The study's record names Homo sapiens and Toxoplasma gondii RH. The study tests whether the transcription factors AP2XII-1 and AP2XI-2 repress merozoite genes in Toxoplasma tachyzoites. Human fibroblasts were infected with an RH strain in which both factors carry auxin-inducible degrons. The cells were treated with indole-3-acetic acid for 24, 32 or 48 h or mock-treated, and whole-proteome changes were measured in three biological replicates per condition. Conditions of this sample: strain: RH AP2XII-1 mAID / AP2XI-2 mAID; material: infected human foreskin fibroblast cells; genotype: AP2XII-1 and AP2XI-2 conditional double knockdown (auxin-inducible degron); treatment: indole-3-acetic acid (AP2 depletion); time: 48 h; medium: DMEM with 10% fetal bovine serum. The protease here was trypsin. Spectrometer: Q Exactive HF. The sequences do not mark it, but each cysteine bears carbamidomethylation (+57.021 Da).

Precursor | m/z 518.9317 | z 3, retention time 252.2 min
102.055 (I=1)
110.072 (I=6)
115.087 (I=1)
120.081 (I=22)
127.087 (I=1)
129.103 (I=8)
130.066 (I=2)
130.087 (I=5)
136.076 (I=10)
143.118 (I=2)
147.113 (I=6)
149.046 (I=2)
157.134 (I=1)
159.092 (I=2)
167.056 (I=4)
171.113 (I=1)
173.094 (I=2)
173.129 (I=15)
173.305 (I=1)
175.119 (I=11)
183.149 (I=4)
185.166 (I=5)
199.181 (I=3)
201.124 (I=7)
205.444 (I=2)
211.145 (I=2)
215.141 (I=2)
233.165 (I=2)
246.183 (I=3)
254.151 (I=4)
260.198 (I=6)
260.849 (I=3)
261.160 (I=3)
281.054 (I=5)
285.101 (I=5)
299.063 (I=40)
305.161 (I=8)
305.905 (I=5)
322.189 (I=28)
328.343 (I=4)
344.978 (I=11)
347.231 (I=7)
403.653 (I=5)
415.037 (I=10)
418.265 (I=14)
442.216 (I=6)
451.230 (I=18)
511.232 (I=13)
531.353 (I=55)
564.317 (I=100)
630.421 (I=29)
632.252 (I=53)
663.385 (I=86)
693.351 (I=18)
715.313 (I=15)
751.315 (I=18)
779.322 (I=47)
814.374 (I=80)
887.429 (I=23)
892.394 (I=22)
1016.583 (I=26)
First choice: HM(ox)FAEFLVLEFR 0.99
Elemental formula: C74H107N17O18S; Theoretical neutral mass: 1553.7701 Da; Precursor error: +2.1 ppm; Intensity explained: 43%; Bonds covered: 8 of 11; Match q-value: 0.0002
Peak annotations:
102.055 (I=1) Imm-E
110.072 (I=6) Imm-H
115.087 (I=1) unknown
120.081 (I=22) Imm-F
127.087 (I=1) unknown
129.103 (I=8) unknown
130.066 (I=2) unknown
130.087 (I=5) unknown
136.076 (I=10) unknown
143.118 (I=2) unknown
147.113 (I=6) unknown
149.046 (I=2) unknown
157.134 (I=1) unknown
159.092 (I=2) unknown
167.056 (I=4) unknown
171.113 (I=1) unknown
173.094 (I=2) unknown
173.129 (I=15) unknown
173.305 (I=1) unknown
175.119 (I=11) y1
183.149 (I=4) unknown
185.166 (I=5) unknown
199.181 (I=3) unknown
201.124 (I=7) unknown
205.444 (I=2) unknown
211.145 (I=2) unknown
215.141 (I=2) unknown
233.165 (I=2) int. FL-CO
246.183 (I=3) unknown
254.151 (I=4) unknown
260.198 (I=6) unknown
260.849 (I=3) unknown
261.160 (I=3) int. FL
281.054 (I=5) unknown
285.101 (I=5) b2
299.063 (I=40) unknown
305.161 (I=8) y2-NH3
305.905 (I=5) unknown
322.189 (I=28) y2
328.343 (I=4) unknown
344.978 (I=11) unknown
347.231 (I=7) unknown
403.653 (I=5) unknown
415.037 (I=10) unknown
418.265 (I=14) unknown
442.216 (I=6) unknown
451.230 (I=18) y3
511.232 (I=13) unknown
531.353 (I=55) unknown
564.317 (I=100) y4
630.421 (I=29) unknown
632.252 (I=53) b5
663.385 (I=86) y5
693.351 (I=18) unknown
715.313 (I=15) unknown
751.315 (I=18) unknown
779.322 (I=47) b6
814.374 (I=80) unknown
887.429 (I=23) unknown
892.394 (I=22) unknown
1016.583 (I=26) unknown
Probable second peptide in the scan: LPACSLGDLVLATVK (3+), giving 147.11 [y1], 211.15 [b2], 246.18 [y2], 347.23 [y3], 418.27 [y4], 442.22 [b4], 531.35 [y5], 630.42 [y6], 814.37 [b8]